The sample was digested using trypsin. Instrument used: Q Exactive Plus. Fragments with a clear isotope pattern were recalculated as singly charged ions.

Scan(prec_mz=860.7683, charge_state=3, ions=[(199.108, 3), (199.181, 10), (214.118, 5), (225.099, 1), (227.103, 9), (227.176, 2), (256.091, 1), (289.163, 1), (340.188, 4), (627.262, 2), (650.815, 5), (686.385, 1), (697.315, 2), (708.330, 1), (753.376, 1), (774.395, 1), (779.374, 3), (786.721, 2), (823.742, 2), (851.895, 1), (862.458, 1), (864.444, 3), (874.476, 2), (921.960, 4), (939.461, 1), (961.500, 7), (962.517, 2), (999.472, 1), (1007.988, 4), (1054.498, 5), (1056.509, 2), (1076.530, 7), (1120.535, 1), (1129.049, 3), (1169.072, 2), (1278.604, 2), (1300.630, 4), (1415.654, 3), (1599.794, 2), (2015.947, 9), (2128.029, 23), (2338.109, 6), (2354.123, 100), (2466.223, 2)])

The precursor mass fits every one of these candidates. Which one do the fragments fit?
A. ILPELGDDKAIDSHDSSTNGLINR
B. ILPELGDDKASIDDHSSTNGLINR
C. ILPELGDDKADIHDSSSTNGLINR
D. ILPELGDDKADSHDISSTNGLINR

Candidate A. b and y ions that find a matching peak: 17 for A, 12 for B, 14 for C and 12 for D.

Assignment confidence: 99%
Peak assignments:
199.108,int PE-CO
199.181,a(2)
225.099,int SH
227.103,int PE
227.176,b(2)
289.163,y(2)
340.188,int LPE
627.262,int PELGDD
650.815,y(12)^2
686.385,y(6)
708.330,y(13)^2
864.444,y(16)^2
874.476,y(8)
921.960,y(17)^2
961.500,y(9)
999.472,y(19)-NH3^2
1007.988,y(19)^2
1076.530,y(10)
1120.535,y(21)-NH3^2
1129.049,y(21)^2
1169.072,y(22)-NH3^2
1300.630,y(12)
1415.654,y(13)
1599.794,y(15)
2128.029,y(20)
2354.123,y(22)